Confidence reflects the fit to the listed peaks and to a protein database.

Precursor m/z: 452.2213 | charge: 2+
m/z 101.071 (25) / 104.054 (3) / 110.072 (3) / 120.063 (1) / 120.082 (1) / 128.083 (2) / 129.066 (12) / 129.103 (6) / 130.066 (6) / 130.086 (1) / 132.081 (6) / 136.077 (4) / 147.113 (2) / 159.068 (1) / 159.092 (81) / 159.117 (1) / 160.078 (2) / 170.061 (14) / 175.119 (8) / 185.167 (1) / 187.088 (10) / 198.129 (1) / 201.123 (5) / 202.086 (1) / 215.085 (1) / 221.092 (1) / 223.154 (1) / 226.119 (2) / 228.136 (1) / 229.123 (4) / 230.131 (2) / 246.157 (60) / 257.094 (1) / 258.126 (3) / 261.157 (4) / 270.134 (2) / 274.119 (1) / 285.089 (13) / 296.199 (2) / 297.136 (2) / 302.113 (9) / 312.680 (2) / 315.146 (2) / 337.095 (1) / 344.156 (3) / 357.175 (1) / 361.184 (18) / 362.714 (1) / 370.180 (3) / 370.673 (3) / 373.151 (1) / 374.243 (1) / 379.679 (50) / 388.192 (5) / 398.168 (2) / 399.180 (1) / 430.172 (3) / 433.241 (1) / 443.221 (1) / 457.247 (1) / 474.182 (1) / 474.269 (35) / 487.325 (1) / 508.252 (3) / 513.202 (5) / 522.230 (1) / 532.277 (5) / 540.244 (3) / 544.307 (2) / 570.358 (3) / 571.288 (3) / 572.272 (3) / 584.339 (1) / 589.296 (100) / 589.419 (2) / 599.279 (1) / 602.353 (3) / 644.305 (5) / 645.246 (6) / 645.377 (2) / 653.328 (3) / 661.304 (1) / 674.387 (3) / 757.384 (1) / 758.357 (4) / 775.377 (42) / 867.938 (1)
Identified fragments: 175.119 is y1 +R; 246.157 is y2 +A; 361.184 is y3 +D; 474.269 is y4 +L; 589.296 is y5 +D; 775.377 is y6 +W; 388.192 is y6^2; 129.066 is b2 +GA; 315.146 is b3 +W; 430.172 is b4 +D; 344.156 is y3-NH3; 229.123 is y4-NH3^2; 571.288 is y5-H2O; 572.272 is y5-NH3; 758.357 is y6-NH3; 379.679 is y6-NH3^2; 297.136 is b3-H2O; 101.071 is a2; 230.131 is internal AW-CO; 258.126 is internal AW; 274.119 is internal WD-CO; 302.113 is internal WD; 373.151 is internal AWD; 159.092 is imm W
Proposed peptide: GAWDLDAR
Assignment confidence: 0.99
Not ruled out: none found
Molecular formula: C39H58N12O13
Theoretical neutral mass: 902.4246 Da
Precursor error: +3.8 ppm
Explained intensity: 73%
Backbone bonds with an ion: 6 of 7
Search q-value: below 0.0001
Protein: Energy-dependent translational throttle protein EttA (ettA, Q728L7)
Residues: 141-148
Taxon: Nitratidesulfovibrio vulgaris
Observed mass: 902.428 Da
Order not shown by the fragments: G1-A2

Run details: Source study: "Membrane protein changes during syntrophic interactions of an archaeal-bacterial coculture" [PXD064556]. The study's record names Nitratidesulfovibrio vulgaris str. Hildenborough and Methanococcus maripaludis S2. Sample details: material: whole cells; medium: CCMA medium, anaerobic, 37 °C; time: stationary phase. enzyme=trypsin. The peptide ions were fragmented by HCD; the mass spectrometer was Orbitrap Exploris 480.